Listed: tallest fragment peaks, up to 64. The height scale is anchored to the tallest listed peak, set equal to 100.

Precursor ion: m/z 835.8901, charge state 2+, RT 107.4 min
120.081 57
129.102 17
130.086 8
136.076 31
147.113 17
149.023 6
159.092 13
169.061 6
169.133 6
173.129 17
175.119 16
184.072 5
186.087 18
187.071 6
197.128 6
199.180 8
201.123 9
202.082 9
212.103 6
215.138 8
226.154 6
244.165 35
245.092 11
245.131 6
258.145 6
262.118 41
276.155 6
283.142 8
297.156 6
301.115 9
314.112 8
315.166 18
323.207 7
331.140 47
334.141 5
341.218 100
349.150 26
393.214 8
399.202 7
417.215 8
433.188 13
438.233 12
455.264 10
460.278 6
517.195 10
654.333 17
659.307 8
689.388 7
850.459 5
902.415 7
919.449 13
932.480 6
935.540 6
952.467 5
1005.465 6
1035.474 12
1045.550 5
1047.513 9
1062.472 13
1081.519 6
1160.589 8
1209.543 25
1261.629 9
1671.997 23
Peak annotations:
  147.113 y1
  244.165 y2
  341.218 y3
  455.264 y4
  1062.472 y9
  1209.543 y10
  262.118 b2
  349.150 b3
  129.102 y1-H2O
  130.086 y1-NH3
  226.154 y2-H2O
  323.207 y3-H2O
  438.233 y4-NH3
  245.092 b2-NH3
  331.140 b3-H2O
  169.061 internal GE-H2O
  173.129 internal SI-CO
  184.072 internal NS-H2O
  187.071 internal GE
  201.123 internal SI
  202.082 internal NS
  212.103 internal NP
  297.156 internal NSI-H2O
  315.166 internal NSI
  334.141 internal FGE
  120.081 immonium F
  136.076 immonium Y
First choice: FNSIFGEEEYNPPK
Confidence in the match: high
Molecular formula: C77H107N17O25 | Explained intensity: 62% | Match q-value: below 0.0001 | Source protein: MEG-8 family (G4VLP3) | Taxon: Schistosoma mansoni | Measured neutral mass: 1669.766 Da | Residues the ladder does not order: F1-N2, G6-Y10

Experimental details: Sample: Schistosoma mansoni. Recorded for this sample: material: male head; time: adult, 45 days after mouse infection; sex: male. Digested with trypsin.